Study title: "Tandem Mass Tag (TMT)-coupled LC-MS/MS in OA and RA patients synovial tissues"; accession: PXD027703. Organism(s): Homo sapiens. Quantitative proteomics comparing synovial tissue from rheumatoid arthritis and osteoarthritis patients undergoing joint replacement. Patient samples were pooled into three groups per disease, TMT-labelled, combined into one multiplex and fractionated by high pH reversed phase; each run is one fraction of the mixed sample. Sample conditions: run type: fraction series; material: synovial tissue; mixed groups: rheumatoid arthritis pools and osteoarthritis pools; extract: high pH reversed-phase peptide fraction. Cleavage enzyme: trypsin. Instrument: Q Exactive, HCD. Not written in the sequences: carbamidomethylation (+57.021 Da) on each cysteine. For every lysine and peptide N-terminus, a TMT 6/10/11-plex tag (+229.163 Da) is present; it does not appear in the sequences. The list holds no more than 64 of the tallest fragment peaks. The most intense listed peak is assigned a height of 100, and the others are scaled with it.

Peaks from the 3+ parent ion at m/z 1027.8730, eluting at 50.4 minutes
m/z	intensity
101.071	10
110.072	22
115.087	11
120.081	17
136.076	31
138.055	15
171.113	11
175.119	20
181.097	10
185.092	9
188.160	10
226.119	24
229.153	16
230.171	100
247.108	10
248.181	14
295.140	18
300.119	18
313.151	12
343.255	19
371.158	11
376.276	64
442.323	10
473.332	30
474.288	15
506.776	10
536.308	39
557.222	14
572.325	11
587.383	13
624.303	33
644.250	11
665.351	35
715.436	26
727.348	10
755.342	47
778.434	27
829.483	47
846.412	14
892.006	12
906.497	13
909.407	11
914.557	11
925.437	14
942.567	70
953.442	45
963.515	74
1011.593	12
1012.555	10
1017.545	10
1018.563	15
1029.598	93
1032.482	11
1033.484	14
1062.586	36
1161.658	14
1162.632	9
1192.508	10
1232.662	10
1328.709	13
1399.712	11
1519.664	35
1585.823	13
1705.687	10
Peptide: LMLQNISPSDAGEYTAVVGQLECK (99%)
Mods: only the fixed ones
Calculated mass: 3080.5928 Da
Backbone bonds with an ion: 16 of 23
Species: Homo sapiens
Observed mass: 3080.597 Da
Fragment annotation:
101.071	imm(Q)
136.076	imm(Y)
171.113	int(AV)
185.092	int(SP)
230.171	intact tag
300.119	int(PSD)
343.255	b1
371.158	int(PSDA)
376.276	y1
536.308	y2
557.222	int(PSDAGE)
572.325	y8-H2O²⁺
587.383	b3
665.351	y3
715.436	b4
778.434	y4
829.483	b5
906.497	y5
942.567	b6
963.515	y6
1011.593	b7-H2O
1029.598	b7
1062.586	y7
1161.658	y8
1328.709	b10
1585.823	b13